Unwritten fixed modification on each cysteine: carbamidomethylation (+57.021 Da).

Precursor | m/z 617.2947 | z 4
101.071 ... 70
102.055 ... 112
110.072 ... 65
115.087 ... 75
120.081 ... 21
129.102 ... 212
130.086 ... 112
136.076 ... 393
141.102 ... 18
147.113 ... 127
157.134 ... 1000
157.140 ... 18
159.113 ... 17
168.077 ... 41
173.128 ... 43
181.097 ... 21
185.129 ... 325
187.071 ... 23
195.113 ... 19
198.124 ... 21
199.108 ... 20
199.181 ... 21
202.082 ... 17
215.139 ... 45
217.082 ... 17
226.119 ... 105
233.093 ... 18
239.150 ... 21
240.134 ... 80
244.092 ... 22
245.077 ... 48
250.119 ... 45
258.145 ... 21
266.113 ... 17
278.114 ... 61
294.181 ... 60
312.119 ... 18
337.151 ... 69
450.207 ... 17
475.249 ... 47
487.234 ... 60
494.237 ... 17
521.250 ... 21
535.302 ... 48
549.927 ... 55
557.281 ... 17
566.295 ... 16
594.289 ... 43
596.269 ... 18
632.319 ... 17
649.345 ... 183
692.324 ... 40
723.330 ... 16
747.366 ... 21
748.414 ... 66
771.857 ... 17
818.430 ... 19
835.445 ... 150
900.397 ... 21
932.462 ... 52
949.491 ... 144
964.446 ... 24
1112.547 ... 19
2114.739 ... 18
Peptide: AIEPQKEEADENYNSVNTRMK
How sure: 99%
Modifications: none
Formula: C102H164N30O39S
Calculated monoisotopic mass: 2465.1493 Da
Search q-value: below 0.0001
Source protein: Syntaxin-4 (Stx4, P70452)
Order taken from the database: A1-I2, E3-Q5, E7-N12, T18-M20
Annotated peaks: imm Q (101.07), imm E (102.06), y(1)-H2O (129.10), y(1)-NH3 (130.09), imm Y (136.08), y(1) (147.11), a(2) (157.13), b(2) (185.13), int. AD (187.07), int. PQ-CO (198.12), int. NS (202.08), int. DE-CO (217.08), int. PQ (226.12), int. KE-H2O (240.13), int. EN (244.09), int. DE (245.08), int. NY-CO (250.12), int. KE (258.15), int. NY (278.11), y(8)++ (475.25), y(4) (535.30), y(5)-NH3 (632.32), y(5) (649.35), y(6) (748.41), y(7) (835.45), y(15)++ (900.40), y(8)-NH3 (932.46), y(8) (949.49), y(16)++ (964.45), y(9) (1112.55)

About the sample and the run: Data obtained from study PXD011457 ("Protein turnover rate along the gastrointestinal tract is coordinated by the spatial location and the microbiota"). Sample source (organism): Mus musculus. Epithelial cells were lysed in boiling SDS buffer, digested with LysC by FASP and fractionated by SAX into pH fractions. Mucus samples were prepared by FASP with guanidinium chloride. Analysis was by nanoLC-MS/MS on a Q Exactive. Experimental condition: fraction: SAX fraction pH 3. Acquired with HCD fragmentation.